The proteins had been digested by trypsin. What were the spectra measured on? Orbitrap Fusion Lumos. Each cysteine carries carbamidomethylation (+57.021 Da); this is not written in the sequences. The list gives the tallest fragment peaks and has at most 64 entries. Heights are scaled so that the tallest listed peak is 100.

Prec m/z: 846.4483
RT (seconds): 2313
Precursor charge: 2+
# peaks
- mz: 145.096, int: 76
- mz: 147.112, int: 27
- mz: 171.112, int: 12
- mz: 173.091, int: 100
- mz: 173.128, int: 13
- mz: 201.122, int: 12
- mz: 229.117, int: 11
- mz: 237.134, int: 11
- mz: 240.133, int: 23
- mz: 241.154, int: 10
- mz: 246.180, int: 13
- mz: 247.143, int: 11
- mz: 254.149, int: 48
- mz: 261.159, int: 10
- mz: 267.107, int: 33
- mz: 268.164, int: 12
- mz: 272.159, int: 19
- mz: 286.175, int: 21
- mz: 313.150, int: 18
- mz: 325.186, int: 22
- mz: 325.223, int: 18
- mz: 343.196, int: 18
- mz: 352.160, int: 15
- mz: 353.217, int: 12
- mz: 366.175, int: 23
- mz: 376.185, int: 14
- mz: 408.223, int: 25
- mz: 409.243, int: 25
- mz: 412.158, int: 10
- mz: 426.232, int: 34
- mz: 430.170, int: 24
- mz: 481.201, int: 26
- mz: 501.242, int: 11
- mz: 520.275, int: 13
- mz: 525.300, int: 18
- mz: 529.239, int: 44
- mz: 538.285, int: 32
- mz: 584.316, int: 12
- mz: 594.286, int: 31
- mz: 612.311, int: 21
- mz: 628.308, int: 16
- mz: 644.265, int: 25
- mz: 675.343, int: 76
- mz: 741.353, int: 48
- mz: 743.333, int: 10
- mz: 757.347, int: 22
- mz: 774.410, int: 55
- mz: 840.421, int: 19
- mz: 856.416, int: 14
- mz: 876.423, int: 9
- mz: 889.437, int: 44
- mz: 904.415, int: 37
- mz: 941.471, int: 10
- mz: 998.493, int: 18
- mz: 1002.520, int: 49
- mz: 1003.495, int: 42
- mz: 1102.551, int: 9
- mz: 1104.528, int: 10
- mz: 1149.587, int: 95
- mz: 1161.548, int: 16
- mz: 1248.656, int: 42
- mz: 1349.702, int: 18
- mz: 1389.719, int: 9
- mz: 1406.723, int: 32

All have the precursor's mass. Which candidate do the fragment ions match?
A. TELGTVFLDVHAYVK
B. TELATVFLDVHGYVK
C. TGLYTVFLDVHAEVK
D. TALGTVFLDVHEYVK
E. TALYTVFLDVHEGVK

Answer D: TALGTVFLDVHEYVK. b and y ions matched to peaks: 3 for A, 3 for B, 3 for C, 15 for D and 6 for E.

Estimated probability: 0.99
Labelled peaks: 145.096 a2, 147.112 y1, 171.112 int. LG, 173.091 b2, 173.128 int. TV-CO, 201.122 int. TV, 229.117 int. LD, 237.134 int. VH, 246.180 y2, 247.143 int. VF, 254.149 int. LGT-H2O, 261.159 int. FL, 267.107 int. HE, 268.164 b3-H2O, 272.159 int. LGT, 286.175 b3, 325.186 b4-H2O, 343.196 b4, 352.160 int. DVH, 366.175 int. VHE, 376.185 int. FLD, 409.243 y3, 412.158 int. HEY-H2O, 426.232 b5-H2O, 430.170 int. HEY, 481.201 int. DVHE, 520.275 y4-H2O, 525.300 b6-H2O, 529.239 int. VHEY, 538.285 y4, 675.343 y5, 774.410 y6, 889.437 y7, 1002.520 y8, 1149.587 y9, 1248.656 y10, 1349.702 y11, 1406.723 y12